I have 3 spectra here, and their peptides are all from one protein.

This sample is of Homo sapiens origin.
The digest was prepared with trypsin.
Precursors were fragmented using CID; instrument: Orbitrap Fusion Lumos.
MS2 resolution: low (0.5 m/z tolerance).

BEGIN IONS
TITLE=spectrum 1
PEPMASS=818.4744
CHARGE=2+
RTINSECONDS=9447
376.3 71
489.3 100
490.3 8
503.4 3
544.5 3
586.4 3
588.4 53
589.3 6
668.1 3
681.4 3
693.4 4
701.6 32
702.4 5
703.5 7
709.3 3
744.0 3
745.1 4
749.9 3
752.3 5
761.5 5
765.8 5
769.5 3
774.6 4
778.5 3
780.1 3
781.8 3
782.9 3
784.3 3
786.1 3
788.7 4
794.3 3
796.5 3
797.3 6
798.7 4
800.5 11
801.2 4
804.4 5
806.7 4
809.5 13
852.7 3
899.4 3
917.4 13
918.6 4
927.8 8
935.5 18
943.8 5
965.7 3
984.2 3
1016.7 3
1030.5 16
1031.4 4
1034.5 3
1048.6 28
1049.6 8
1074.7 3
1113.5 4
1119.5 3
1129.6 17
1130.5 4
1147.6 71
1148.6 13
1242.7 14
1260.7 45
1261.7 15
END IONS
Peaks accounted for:
376.3 → y1 +K[TMT6plex]
489.3 → y2 +L
588.4 → y3 +V
701.6 → y4 +L
927.8 → y6 +LL
1074.7 → y7 +F
703.5 → y10 2+ +ESD
709.3 → b6
935.5 → b8 +LL
1048.6 → b9 +L
1147.6 → b10 +V
1260.7 → b11 +L
796.5 → y5-H2O
804.4 → b7-H2O
917.4 → b8-H2O
1030.5 → b9-H2O
1129.6 → b10-H2O
1242.7 → b11-H2O
794.3 → a7
809.5 → precursor-H2O 2+
490.3 → y2 isotope
589.3 → y3 isotope
702.4 → y4 isotope
918.6 → b8-H2O isotope
1031.4 → b9-H2O isotope
1049.6 → b9 isotope
1130.5 → b10-H2O isotope
1148.6 → b10 isotope
1261.7 → b11 isotope
Top hit: TEESDFLLLVLK[TMT6plex] (confident, 99%)

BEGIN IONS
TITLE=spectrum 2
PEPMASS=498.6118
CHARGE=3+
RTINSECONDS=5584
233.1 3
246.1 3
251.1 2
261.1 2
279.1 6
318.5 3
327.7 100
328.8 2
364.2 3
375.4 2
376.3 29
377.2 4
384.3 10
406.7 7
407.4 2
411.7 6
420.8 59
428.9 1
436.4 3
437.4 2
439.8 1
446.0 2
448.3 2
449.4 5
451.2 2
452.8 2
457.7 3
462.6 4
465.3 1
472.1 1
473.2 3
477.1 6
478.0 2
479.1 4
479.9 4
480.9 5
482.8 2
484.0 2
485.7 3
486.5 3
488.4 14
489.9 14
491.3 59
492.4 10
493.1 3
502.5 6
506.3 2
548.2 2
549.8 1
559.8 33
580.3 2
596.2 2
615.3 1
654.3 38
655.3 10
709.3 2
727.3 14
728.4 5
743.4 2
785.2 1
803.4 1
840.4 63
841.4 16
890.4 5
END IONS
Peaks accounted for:
376.3 → y1 +K[TMT6plex]
491.3 → y2 +D
654.3 → y3 +Y
327.7 → y3 2+
384.3 → y4 2+ +L
457.7 → y5 2+ +F
364.2 → b3 +LHI
580.3 → b5 +SE
727.3 → b6 +F
840.4 → b7 +L
420.8 → b7 2+
559.8 → b9 2+ +YD
473.2 → y2-H2O
233.1 → b2-H2O
411.7 → b7-H2O 2+
377.2 → y1 isotope
492.4 → y2 isotope
655.3 → y3 isotope
728.4 → b6 isotope
841.4 → b7 isotope
Top hit: LHISEFLYDK[TMT6plex] (confident, 99%)

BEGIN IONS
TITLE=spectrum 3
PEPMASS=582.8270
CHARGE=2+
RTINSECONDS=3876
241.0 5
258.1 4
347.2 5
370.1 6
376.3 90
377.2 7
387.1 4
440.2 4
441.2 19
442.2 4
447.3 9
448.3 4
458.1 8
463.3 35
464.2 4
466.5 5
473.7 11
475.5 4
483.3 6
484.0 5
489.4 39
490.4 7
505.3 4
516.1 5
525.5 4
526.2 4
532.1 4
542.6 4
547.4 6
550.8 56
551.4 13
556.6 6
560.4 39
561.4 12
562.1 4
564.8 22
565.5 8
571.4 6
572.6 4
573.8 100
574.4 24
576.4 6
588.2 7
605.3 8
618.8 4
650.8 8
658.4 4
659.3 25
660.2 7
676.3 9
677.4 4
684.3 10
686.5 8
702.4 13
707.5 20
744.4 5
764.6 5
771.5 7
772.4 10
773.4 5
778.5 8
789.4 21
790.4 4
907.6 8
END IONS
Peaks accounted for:
376.3 → y1 +K[TMT6plex]
489.4 → y2 +L
560.4 → y3 +A
707.5 → y4 +F
778.5 → y5 +A
907.6 → y6 +E
258.1 → b2 +QE
387.1 → b3 +E
458.1 → b4 +A
605.3 → b5 +F
676.3 → b6 +A
789.4 → b7 +L
241.0 → b2-NH3
370.1 → b3-NH3
440.2 → b4-H2O
441.2 → b4-NH3
588.2 → b5-NH3
658.4 → b6-H2O
659.3 → b6-NH3
772.4 → b7-NH3
573.8 → precursor-H2O 2+
377.2 → y1 isotope
442.2 → b4-NH3 isotope
490.4 → y2 isotope
561.4 → y3 isotope
660.2 → b6-NH3 isotope
677.4 → b6 isotope
773.4 → b7-NH3 isotope
790.4 → b7 isotope
Top hit: QEEAFALK[TMT6plex] (confident, 99%)

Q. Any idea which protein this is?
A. Putative ATP-dependent RNA helicase DHX57 (DHX57, Q6P158).

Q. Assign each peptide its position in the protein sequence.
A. QEEAFALK (249-256), LHISEFLYDK (387-396), TEESDFLLLVLK (674-685).

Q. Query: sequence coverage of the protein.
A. The sequence coverage is 30 of 1386 residues, equal to 2%.